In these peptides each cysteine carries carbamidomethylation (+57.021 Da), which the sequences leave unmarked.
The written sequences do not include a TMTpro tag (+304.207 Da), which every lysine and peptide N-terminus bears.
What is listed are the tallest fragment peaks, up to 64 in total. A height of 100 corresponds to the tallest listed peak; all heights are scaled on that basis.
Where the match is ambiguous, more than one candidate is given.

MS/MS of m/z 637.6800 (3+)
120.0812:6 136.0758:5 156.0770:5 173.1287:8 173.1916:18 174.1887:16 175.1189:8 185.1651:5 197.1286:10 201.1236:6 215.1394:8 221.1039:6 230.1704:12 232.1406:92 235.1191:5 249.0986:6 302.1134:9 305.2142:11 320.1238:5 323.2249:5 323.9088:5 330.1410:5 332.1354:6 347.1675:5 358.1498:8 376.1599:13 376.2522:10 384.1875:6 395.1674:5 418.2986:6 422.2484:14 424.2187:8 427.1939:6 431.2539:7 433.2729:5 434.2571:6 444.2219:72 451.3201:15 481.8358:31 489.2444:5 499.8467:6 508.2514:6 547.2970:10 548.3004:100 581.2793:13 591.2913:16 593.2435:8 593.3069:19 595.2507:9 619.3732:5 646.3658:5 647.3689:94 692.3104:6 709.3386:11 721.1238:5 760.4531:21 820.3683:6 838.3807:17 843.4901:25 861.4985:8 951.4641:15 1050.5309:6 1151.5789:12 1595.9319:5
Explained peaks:
548.3004	b3
647.3689	b4
232.1406	y2
444.2219	y4
843.4901	b6-H2O
760.4531	b5
838.3807	y7
951.4641	y8
581.2793	y5
1151.5789	y10
305.2142	tag ion
709.3386	y6
197.1286	int. IT-H2O
376.2522	b1
175.1189	y1
173.1287	int. TV-CO
215.1394	int. IT
861.4985	b6
427.1939	y4-NH3
820.3683	y7-H2O
508.2514	int. LEQH
1050.5309	y9
692.3104	y6-NH3
201.1236	int. TV
235.1191	int. HP
395.1674	int. EQH
330.1410	y3-NH3
433.2729	b2
619.3732	a4
347.1675	y3
Peptide matches:
- AGDVITVLEQHPDGR (prob. 99%)
PTMs: only the fixed ones
Molecular formula: C76[13C]7H136N22[15N]2O27
Calculated monoisotopic mass: 1910.0182 Da
Precursor error: -0.0 ppm
Share of listed intensity explained: 66%
Bond coverage: 14 of 14
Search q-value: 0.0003
Order taken from the database: none

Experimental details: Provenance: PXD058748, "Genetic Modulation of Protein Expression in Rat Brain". The sample material stems from Rattus norvegicus. Experimental condition: material: whole brain. enzyme=trypsin. The fragmentation method was HCD, and the measurements were made on Orbitrap Fusion.